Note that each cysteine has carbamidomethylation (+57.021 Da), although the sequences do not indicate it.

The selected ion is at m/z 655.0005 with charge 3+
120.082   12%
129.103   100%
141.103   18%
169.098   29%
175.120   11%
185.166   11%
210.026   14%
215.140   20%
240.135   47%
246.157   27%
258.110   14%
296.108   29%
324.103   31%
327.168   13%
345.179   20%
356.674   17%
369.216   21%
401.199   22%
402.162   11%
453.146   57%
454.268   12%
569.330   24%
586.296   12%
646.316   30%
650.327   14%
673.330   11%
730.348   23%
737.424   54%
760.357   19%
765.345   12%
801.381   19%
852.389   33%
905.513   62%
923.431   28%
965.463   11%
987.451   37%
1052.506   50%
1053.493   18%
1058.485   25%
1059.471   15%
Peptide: RATEGASGAADAPAPAPVEPK [90%]
Mods: none
Elemental formula: C83H135N25O30
Precursor neutral mass: 1961.980 Da
Order not shown by the fragments: R1-A6, A10-D11, P13-A14, P15-A16, P17-K21
Ion assignments:
129.103 y1-H2O
240.135 internal APA
258.110 internal EGA
356.674 b8-H2O++
369.216 y7++
401.199 b9++
454.268 y4-H2O
569.330 y5
586.296 b6
673.330 b7
730.348 b8
737.424 y7
801.381 b9
905.513 y9
987.451 b11
1058.485 b12
Likely interfering peptide: EKSLSDQFEAR [z=2] - y1 175.120, y2 246.157, b3 345.179, y5 650.327, y7 852.389, y9 1052.506

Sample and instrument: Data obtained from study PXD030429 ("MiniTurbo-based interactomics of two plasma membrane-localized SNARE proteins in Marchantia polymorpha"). Taxon: Marchantia polymorpha. Digestion protease: trypsin. The spectra come from Q Exactive, and fragmentation was by HCD.